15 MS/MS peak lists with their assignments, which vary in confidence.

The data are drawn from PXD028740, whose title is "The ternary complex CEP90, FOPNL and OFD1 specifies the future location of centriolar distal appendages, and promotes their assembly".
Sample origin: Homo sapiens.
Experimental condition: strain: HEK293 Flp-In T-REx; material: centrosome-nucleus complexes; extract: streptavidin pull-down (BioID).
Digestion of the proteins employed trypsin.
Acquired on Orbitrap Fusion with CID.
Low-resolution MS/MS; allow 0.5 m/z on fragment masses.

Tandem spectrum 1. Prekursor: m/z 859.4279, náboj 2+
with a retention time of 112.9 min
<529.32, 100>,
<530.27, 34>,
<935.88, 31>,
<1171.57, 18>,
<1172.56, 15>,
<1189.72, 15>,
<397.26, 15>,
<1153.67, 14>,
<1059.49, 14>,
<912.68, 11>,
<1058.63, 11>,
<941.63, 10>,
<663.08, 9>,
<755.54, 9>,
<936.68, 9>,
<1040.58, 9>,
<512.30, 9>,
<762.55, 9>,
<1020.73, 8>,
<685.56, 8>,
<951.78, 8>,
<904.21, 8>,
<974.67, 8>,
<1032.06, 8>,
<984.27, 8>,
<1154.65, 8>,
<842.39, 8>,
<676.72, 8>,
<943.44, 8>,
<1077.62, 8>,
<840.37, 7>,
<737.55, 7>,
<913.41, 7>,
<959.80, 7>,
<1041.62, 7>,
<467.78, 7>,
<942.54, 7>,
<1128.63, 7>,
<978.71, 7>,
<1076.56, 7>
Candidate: VLTDSGSLDSTIPGIEN, probability 0.60
Fragment ions:
y(5)-NH3	512.30
y(5)	529.32
y(5) isotope	530.27
b(8)-H2O	755.54
y(10)-H2O	1040.58
y(10)	1058.63
b(11)	1076.56
y(11)-NH3	1128.63
b(12)-H2O	1171.57
b(12)-H2O isotope	1172.56
b(12)	1189.72

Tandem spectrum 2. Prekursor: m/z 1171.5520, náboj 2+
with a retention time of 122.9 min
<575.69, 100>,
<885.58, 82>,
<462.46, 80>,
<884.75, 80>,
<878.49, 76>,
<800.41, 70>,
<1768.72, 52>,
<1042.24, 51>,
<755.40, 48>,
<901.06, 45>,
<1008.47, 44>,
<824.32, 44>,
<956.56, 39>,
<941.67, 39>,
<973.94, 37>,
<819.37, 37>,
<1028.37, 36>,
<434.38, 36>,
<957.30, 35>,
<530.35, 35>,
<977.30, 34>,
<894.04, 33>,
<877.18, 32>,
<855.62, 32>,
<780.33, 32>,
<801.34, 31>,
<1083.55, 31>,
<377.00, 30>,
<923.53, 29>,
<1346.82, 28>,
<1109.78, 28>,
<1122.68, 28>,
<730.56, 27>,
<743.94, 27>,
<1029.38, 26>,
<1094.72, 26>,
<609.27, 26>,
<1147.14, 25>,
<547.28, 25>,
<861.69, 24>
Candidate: no peptide assigned

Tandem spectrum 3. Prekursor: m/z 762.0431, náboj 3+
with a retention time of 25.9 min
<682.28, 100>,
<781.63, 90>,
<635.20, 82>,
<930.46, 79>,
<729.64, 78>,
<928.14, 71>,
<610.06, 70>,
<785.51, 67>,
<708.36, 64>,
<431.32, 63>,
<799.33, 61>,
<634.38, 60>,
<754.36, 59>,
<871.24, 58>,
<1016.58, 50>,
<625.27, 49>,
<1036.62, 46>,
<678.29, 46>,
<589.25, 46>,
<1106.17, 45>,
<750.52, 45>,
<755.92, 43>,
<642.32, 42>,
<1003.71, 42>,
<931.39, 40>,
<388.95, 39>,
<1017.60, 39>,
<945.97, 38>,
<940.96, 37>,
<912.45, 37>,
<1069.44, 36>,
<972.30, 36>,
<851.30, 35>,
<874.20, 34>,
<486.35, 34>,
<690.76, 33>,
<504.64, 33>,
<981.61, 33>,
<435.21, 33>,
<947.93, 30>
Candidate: none found

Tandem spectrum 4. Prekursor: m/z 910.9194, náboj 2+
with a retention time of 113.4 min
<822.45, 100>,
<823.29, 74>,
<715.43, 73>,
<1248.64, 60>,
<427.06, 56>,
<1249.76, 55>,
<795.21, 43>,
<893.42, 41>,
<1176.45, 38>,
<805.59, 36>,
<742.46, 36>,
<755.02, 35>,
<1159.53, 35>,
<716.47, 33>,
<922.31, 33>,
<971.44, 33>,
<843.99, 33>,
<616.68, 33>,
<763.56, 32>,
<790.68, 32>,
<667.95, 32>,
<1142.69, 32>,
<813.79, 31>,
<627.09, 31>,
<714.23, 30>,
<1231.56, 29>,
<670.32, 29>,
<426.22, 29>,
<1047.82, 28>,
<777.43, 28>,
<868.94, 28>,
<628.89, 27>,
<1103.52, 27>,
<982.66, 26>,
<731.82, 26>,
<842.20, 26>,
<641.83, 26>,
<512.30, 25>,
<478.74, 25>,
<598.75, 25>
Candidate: WAESVPEEAPGFSNTSL, probability 0.65
Fragment ions:
b(6)	670.32
y(8)	822.45
y(9)	893.42
y(12)-NH3	1231.56
y(12)	1248.64
y(12) isotope	1249.76

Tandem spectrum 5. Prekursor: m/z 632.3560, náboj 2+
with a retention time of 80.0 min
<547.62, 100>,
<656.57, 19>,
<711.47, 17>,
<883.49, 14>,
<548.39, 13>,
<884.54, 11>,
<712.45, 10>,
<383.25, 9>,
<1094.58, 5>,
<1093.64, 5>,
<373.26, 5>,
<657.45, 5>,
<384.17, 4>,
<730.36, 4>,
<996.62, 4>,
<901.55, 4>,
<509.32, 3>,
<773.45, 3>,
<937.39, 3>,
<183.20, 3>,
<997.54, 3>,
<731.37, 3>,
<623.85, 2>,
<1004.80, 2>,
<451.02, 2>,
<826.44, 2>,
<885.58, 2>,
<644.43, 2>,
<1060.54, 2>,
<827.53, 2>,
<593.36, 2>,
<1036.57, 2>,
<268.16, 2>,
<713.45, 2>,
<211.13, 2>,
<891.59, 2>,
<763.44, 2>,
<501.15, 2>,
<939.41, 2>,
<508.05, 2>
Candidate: GIPLGDPLQPTR, probability 0.99
Mods: none
Protein: Centromere protein C (CENPC, Q03188)
Organism: Homo sapiens
Fragment ions:
b(3)	268.16
y(3)	373.26
y(10)^2	547.62
y(6)	711.47
b(8)	763.44
y(7)	826.44
y(8)	883.49
b(9)	891.59
y(9)	996.62
y(9) isotope	997.54
y(10)	1093.64

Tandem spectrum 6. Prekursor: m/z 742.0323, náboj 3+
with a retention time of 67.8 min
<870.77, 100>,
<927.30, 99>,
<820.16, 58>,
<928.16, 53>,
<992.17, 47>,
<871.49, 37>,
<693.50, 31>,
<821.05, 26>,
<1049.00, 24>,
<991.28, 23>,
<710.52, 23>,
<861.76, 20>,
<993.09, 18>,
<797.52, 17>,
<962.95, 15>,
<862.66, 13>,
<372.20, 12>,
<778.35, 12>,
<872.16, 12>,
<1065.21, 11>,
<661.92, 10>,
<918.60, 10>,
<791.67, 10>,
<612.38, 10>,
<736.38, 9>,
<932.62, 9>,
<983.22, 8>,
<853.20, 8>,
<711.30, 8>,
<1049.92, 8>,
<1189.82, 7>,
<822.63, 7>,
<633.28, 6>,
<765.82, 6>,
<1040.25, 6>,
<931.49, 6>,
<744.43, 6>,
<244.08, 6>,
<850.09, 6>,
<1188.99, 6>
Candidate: EDELSESKEKSTVADTSIQK, probability 0.30
Fragment ions:
b(19)^3 or y(19)-H2O^3	693.50
precursor-H2O^3	736.38
y(8)	861.76
y(8) isotope	862.66
b(8)	918.60
y(9)	962.95

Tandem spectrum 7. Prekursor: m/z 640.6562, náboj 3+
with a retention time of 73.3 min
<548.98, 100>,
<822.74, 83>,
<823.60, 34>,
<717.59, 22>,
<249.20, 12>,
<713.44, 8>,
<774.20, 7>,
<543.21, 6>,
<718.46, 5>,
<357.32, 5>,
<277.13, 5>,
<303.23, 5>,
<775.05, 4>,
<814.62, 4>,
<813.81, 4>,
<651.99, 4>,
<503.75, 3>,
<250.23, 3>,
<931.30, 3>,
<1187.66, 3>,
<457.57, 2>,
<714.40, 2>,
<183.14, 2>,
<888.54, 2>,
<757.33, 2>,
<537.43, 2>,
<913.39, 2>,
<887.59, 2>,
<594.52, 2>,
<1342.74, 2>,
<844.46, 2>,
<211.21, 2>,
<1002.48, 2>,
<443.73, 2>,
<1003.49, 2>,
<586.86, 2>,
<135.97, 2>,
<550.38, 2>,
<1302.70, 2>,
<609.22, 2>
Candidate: YIPLMDNADSSPVVDKR, probability 0.99
Mods: none
Protein: Kinectin (KTN1, Q86UP2)
Organism: Homo sapiens
Fragment ions:
a(2)	249.20
b(2)	277.13
y(2)	303.23
y(10)^2	537.43
y(15)^3	548.98
y(11)^2	594.52
y(12)^2	651.99
y(6)	713.44
y(6) isotope	714.40
y(13)^2	717.59
y(14)^2	774.20
y(15)^2	822.74
y(8)	887.59
y(9)	1002.48
y(11)	1187.66
y(12)	1302.70

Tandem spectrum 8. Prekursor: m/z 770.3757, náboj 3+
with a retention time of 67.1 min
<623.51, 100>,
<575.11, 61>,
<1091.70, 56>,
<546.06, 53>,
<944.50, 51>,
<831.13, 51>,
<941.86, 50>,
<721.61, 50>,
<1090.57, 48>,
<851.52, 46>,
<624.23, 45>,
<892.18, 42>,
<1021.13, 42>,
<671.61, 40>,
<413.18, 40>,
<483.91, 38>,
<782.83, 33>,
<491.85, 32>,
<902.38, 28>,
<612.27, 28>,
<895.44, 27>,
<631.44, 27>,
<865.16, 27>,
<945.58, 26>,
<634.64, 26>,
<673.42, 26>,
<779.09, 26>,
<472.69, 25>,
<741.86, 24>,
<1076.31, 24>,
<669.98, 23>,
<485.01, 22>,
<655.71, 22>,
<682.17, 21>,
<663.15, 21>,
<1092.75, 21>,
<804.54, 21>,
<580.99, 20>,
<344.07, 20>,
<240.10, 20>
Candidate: no peptide assigned

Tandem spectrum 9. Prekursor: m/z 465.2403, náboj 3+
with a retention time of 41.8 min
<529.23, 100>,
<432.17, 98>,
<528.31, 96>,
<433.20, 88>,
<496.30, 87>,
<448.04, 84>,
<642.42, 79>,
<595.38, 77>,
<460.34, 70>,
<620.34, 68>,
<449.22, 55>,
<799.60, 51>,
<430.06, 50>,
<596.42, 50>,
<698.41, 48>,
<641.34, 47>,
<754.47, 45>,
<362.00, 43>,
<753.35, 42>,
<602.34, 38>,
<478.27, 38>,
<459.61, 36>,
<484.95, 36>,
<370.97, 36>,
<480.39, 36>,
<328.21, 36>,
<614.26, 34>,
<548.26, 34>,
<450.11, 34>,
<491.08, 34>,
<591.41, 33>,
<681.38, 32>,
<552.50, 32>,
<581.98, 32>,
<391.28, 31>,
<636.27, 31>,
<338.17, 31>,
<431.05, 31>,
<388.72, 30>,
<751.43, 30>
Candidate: AHESAVTGLSLHAT, probability 0.99
Mods: none
Protein: Pre-mRNA-processing factor 19 (PRPF19, Q9UMS4)
Organism: Homo sapiens
Fragment ions:
y(3)	328.21
b(3)	338.17
precursor-H2O^3	459.61
b(5)	496.30
y(5)	528.31
b(6)	595.38
b(12)^2	602.34
y(6)	641.34
y(7)	698.41
b(8)	753.35

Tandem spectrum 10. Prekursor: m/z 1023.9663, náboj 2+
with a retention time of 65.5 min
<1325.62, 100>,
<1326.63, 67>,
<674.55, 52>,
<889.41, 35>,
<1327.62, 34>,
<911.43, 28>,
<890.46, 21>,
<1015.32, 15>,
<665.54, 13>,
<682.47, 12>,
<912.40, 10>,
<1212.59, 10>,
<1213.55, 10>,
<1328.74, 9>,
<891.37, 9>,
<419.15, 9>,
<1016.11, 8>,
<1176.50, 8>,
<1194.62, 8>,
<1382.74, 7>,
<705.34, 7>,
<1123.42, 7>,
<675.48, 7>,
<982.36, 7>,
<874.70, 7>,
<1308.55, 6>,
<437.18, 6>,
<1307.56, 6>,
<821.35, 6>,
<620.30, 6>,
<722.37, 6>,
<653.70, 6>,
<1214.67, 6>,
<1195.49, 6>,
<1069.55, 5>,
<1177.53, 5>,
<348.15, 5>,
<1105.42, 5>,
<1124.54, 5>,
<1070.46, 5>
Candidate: QSYSQAGITETEWTSGSSK, probability 0.60
Fragment ions:
b(6)	665.54
b(7)-NH3	705.34
b(7)	722.37
y(9)	982.36
precursor-H2O^2	1015.32
y(11)-H2O	1194.62
y(11)	1212.59
y(12)-H2O	1307.56
y(12)-NH3	1308.55
y(12)	1325.62
y(12) isotope	1326.63
y(13)	1382.74

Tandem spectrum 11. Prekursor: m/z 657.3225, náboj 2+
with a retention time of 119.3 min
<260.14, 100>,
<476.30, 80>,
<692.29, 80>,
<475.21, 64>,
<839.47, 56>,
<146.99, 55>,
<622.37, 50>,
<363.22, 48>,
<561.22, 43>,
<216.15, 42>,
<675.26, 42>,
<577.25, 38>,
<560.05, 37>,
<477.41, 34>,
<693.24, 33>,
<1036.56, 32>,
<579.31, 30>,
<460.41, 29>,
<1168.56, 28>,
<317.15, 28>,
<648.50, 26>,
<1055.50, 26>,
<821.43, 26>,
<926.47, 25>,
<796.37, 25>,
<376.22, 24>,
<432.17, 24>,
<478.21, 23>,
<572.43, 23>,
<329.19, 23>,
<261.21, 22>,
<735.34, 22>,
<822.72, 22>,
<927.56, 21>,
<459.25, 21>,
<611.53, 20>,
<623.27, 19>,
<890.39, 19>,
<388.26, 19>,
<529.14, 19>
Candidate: TSQDFLFSQLQ, probability 0.99
Mods: none
Protein: Nuclear pore complex protein Nup205 (NUP205, Q92621)
Organism: Homo sapiens
Fragment ions:
y(1)	146.99
y(2)	260.14
b(3)	317.15
y(3)	388.26
b(4)	432.17
y(4)	475.21
b(5)-H2O	561.22
b(5)	579.31
y(5)	622.37
y(5) isotope	623.27
precursor-H2O^2	648.50
b(6)-NH3	675.26
b(6)	692.29
b(6) isotope	693.24
y(6)	735.34
b(7)-H2O	821.43
b(7)	839.47
b(8)	926.47
b(9)-H2O	1036.56

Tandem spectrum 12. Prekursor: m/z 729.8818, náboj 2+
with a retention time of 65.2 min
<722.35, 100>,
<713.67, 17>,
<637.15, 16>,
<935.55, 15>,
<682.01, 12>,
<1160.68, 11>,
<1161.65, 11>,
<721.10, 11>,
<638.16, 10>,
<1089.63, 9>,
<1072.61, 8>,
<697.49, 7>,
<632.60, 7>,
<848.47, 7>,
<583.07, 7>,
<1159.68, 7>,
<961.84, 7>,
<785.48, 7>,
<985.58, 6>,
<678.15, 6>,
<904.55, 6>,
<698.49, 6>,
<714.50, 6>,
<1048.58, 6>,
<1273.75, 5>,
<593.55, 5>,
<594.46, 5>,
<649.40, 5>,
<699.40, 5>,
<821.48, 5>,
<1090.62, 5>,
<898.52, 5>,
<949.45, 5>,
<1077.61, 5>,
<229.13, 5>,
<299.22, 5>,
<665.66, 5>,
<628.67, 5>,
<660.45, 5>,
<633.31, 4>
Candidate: NNASSSLASLNPVGK, probability 0.90
Mods: none
Protein: GAS2-like protein 3 (GAS2L3, Q86XJ1)
Organism: Homo sapiens
Fragment ions:
b(2)	229.13
y(7)-NH3	697.49
precursor-H2O^2	721.10
y(8)	785.48
y(9)	898.52
y(10)	985.58
y(11)	1072.61
y(12)	1159.68

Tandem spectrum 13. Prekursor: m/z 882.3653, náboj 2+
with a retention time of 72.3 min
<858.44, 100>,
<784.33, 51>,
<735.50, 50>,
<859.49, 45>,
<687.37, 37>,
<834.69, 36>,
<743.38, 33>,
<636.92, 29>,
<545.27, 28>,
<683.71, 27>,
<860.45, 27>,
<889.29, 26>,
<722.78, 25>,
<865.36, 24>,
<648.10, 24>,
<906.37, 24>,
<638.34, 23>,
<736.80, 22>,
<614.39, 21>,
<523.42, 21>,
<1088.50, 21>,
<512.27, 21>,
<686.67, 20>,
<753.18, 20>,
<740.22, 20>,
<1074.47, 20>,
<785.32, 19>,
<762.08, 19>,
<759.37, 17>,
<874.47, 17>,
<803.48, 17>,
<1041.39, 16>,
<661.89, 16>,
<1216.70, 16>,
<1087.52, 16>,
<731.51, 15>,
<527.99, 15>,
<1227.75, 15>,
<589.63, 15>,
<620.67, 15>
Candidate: ESEDSETQPFDTHLE, probability 0.85
Mods: none
Protein: Mediator of DNA damage checkpoint protein 1 (MDC1, Q14676)
Organism: Homo sapiens
Fragment ions:
y(5)	614.39
y(6)-H2O or b(13)-H2O^2	743.38
y(7)	858.44
y(7) isotope	859.49
b(8)-NH3	889.29
b(8)	906.37
y(9)	1087.52
y(10)	1216.70

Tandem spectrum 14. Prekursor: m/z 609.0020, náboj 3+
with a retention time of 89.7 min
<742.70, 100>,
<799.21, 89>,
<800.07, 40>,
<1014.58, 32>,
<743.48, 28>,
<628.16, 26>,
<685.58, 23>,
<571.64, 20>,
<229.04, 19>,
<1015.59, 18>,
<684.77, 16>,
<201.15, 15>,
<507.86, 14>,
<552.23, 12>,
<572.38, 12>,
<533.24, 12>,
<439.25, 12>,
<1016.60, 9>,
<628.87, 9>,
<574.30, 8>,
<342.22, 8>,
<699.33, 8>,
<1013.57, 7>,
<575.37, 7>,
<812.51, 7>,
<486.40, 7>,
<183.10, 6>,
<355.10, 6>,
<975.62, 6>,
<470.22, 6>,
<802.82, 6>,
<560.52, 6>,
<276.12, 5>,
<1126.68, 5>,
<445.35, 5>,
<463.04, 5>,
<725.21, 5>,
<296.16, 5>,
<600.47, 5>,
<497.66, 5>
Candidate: EVIDLLKPDQ[+0.9840]VEGIQK, probability 0.65; else EVIDLLKPDQVEGIQ[+0.9840]K, probability 0.30
The doubt is over which residue is modified.
Protein: Kinectin (KTN1, Q86UP2)
Organism: Homo sapiens
Fragment ions for the leading candidate:
a(2)	201.15
b(2)	229.04
b(3)	342.22
b(4)-H2O	439.25
y(4)	445.35
y(9)^2	507.86
y(14)^3	533.24
b(5)-H2O	552.23
y(10)^2	571.64
y(5)	574.30
y(11)^2	628.16
y(12)^2	684.77
y(13)^2	742.70
y(14)^2	799.21
y(9)	1014.58
y(9) isotope	1015.59

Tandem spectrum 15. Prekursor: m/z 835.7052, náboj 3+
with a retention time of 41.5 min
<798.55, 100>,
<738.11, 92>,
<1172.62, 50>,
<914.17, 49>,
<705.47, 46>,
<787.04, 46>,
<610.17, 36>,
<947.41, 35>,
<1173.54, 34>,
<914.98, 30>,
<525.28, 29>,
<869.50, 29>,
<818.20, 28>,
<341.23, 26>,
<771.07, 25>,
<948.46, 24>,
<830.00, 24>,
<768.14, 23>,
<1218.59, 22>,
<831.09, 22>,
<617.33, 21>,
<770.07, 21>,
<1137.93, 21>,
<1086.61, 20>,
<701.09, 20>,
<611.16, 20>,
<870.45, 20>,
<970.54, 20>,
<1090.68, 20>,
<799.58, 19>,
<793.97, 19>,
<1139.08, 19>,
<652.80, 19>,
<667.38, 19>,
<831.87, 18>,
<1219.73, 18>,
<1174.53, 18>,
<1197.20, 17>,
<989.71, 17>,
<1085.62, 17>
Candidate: TKPEC[+57.0215]PC[+57.0215]SEEISDTSQEPSPPK isolated at M+2, probability 0.90
Mods: carbamidomethylation on C5 and carbamidomethylation on C7
Protein: PHD finger protein 20 (PHF20, Q9BVI0)
Organism: Homo sapiens
Fragment ions:
y(3)	341.23
y(5)	525.28
b(10)^2	610.17
b(12)-H2O^2	701.09
b(14)^2	818.20
y(8)	869.50
y(8) isotope	870.45
y(9)	970.54
y(10)	1085.62
y(20)^2	1137.93
y(11)	1172.62
y(11) isotope	1173.54
b(10)	1218.59
b(10) isotope	1219.73